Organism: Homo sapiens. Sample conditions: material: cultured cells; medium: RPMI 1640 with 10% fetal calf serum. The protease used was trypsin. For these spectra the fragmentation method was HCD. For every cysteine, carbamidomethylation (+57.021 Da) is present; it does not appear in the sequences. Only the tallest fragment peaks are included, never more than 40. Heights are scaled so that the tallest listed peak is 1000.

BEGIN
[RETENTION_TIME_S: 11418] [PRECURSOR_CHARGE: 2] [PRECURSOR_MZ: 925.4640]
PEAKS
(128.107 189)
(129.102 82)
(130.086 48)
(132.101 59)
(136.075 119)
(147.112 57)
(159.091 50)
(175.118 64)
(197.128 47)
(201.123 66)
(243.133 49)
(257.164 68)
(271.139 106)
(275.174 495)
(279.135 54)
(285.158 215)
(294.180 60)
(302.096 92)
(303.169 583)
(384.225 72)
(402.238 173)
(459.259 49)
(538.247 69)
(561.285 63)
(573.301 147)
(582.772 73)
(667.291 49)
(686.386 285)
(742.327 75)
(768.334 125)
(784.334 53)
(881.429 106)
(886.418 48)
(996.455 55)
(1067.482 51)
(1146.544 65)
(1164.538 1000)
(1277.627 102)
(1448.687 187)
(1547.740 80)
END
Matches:
1. [Acetyl]-LFVGNLPADITEDEFK (prob. 0.99)
PTMs: acetylation on the N-terminus | Elemental formula: C85H128N18O28 | Calculated monoisotopic mass: 1848.9145 Da | Bond coverage: 13 of 15 | Source protein: Splicing factor, proline- and glutamine-rich (SFPQ, P23246) | Location: 299-314 | Protein's organism: Homo sapiens | Order taken from the database: L1-F2, D13-E14
Interpreted peaks: y1 at 147.112 | y2 at 294.180 | y4 at 538.247 | y5 at 667.291 | y6 at 768.334 | y7 at 881.429 | y8 at 996.455 | y9 at 1067.482 | y10 at 1164.538 | y10^2 at 582.772 | y11 at 1277.627 | y13 at 1448.687 | b2 at 303.169 | b3 at 402.238 | b4 at 459.259 | b5 at 573.301 | b6 at 686.386 | y1-18 at 129.102 | y1-17 at 130.086 | b2-18 at 285.158 | b3-18 at 384.225 | a1 at 128.107 | a2 at 275.174 | int(VGN) at 271.139